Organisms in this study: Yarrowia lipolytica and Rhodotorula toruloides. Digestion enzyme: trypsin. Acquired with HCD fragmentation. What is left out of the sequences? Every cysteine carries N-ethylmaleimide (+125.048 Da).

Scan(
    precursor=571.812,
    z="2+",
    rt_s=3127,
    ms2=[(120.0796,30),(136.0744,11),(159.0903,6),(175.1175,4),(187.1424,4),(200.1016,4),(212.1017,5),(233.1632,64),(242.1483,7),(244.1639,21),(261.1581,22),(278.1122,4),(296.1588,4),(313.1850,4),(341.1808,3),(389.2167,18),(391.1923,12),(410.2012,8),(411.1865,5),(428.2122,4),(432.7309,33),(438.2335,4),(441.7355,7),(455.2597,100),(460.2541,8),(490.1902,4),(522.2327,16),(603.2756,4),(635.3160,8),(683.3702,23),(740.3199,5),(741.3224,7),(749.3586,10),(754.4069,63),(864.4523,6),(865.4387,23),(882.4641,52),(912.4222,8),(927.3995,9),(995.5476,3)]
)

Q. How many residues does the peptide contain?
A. The peptide is 10 residues long.

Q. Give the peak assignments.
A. y_2 at 244.1639, y_4 at 455.2597, y_6 at 683.3702, y_7 at 754.4069, y_8 at 882.4641, y_8++ at 441.7355, y_9 at 995.5476, b_2 at 261.1581, b_3 at 389.2167, b_4 at 460.2541, y_3-NH3 at 341.1808, y_4-NH3 at 438.2335, y_8-H2O at 864.4523, y_8-NH3 at 865.4387, y_8-H2O++ at 432.7309, a_2 at 233.1632, internal QA at 200.1016, internal PN at 212.1017, internal LQ at 242.1483, internal LQA at 313.1850, internal QALD at 428.2122, F immonium at 120.0796

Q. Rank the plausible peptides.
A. FLQALDPNPK
Confidence in the match: 99%
Close rivals: none in contention

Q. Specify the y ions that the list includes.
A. y2, y4, y6, y7, y8 and y9.

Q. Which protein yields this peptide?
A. Proteophosphoglycan ppg4 (FGENESH: predicted gene_2.508, A0A0K3C9B8, Rhodotorula toruloides), residues 137 to 146.

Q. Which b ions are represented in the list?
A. b2, b3 and b4.